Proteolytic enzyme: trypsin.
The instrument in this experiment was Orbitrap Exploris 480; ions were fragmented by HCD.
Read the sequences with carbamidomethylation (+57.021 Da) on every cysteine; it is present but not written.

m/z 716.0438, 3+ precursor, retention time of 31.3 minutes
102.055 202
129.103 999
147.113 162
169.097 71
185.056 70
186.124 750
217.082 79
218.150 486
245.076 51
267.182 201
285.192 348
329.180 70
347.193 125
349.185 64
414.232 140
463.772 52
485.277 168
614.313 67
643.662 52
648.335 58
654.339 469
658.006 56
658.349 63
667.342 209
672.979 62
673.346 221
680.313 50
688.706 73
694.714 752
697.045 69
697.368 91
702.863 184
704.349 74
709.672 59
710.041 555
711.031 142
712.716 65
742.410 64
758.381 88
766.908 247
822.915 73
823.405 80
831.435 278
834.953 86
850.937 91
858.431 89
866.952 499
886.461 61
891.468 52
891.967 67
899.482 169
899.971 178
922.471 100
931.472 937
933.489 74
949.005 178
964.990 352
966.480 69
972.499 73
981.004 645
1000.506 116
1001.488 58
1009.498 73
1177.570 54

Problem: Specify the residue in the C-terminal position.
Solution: Lysine (K).

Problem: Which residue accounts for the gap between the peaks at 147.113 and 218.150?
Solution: The gap comes to 71.037. The residue that fits is alanine (A), residue mass 71.037.

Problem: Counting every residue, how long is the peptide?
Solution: It contains 19 residues.

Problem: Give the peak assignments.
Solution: 129.10 is y1-H2O+; 931.47 is y16++; 694.71 is precursor-CH4SO+++; 186.12 is b2+; 981.00 is y17++; 710.04 is precursor-H2O+++; 866.95 is y15++; 218.15 is y2+; 654.34 is y17+++; 964.99 is b17++; 285.19 is b3+; 831.44 is y14++; 766.91 is y13++; 667.34 is y11++; 102.06 is immonium E; 267.18 is b3-H2O+; 702.86 is y12++; 949.01 is y17-CH4SO++; 485.28 is b5+; 147.11 is y1+; 414.23 is b4+; 347.19 is y3+; 1000.51 is b18++; 922.47 is y16-H2O++; 850.94 is b15++; 858.43 is y15-NH3++; 834.95 is y15-CH4SO++; 933.49 is y8+; 972.50 is y17-NH3++; 822.92 is y14-NH3++; 169.10 is b2-NH3+; 329.18 is y3-H2O+; 891.97 is b16-NH3++; 614.31 is b6+; 742.41 is b7+; 1177.57 is y10+; 891.47 is b16-H2O++

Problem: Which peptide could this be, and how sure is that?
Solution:
1) GKVEAEKARPM[Oxidation]EETKVEAK (very high)